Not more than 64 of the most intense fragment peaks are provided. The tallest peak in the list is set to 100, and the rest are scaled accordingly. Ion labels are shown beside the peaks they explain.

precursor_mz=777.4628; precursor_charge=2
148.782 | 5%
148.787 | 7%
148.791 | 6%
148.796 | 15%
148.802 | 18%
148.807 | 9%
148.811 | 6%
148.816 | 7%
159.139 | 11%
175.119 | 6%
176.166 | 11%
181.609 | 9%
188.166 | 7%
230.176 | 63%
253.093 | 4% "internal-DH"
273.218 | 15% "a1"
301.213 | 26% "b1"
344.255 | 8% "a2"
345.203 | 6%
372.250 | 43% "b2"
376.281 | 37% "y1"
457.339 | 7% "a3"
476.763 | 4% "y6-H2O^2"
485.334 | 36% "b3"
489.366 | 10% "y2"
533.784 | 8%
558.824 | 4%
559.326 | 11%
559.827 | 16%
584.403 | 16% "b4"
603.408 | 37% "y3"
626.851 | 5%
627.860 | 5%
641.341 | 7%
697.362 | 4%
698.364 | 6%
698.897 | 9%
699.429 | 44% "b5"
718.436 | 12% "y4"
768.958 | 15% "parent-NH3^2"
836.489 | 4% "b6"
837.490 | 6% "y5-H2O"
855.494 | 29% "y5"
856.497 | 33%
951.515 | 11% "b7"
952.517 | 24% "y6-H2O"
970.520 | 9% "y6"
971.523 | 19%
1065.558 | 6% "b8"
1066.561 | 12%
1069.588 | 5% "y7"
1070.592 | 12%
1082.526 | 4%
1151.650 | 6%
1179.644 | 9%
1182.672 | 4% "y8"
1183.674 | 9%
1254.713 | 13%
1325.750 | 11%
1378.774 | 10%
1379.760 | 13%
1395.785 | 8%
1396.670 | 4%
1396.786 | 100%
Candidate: (tmt)-AALVDHDNIK(tmt), very strong
Intensity explained: 44% | Bonds covered: 9 of 9 | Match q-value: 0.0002 | Taxon: Escherichia coli | Neutral mass: 1552.911 Da | Order not fixed by the main ion series: none

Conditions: Taxon: Escherichia coli. The study tests how a high-abundance recombinant protein (BSA) interferes with quantification of E. coli host cell proteins in TMT-multiplexed carrier-proteome experiments. It compares MS2 and MS3 (SPS with real-time search) acquisition methods and introduces an interference detection channel to flag co-isolation and co-fragmentation. Sample conditions: strain: DH5-alpha; material: cell lysate digest; medium: LB broth. Digestion was done with trypsin. Peptides were fragmented with HCD and the spectra were recorded on Orbitrap Fusion.